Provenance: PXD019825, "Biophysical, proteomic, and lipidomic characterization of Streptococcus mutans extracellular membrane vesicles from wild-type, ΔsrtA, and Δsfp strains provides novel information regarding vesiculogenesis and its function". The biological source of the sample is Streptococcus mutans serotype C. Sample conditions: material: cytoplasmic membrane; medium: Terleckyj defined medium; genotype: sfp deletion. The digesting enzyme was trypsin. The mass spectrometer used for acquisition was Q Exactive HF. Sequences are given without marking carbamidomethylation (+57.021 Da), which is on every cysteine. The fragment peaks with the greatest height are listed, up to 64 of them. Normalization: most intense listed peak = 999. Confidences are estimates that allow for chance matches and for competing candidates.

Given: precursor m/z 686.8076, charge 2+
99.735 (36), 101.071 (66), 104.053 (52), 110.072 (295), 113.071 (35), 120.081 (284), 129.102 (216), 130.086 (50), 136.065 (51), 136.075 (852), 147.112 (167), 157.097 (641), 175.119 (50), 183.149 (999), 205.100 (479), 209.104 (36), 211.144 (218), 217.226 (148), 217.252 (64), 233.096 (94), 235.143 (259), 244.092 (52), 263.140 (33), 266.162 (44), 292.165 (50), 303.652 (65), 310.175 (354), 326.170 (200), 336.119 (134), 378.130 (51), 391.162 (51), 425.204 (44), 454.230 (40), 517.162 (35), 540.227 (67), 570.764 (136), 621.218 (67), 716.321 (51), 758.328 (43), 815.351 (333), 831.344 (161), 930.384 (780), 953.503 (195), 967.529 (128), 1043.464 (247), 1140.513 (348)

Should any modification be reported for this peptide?
Modifications to report: none.

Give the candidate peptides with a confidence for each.
TMPIDGAFDDYK, confident

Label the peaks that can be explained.
104.053	imm. M
120.081	imm. F
129.102	y1-18
130.086	y1-17
136.075	imm. Y
147.112	y1
183.149	int(PI-28)
205.100	a2
211.144	int(PI)
233.096	b2
244.092	int(DGA)
292.165	y2-18
310.175	y2
326.170	int(PID)
378.130	int(FDD)
391.162	int(DGAF)
425.204	y3
454.230	int(PIDGA)
540.227	y4
570.764	y10^2+
758.328	y6
815.351	y7
930.384	y8
1043.464	y9
1140.513	y10

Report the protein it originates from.
SMU.243 protein (SMU.243, A0A8F5LSD7), residues 379 to 390 (shared; other genes: 1).

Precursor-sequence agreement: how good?
Calculation gives m/z 686.8081, hence an error of -0.7 ppm.

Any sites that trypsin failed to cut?
No, none.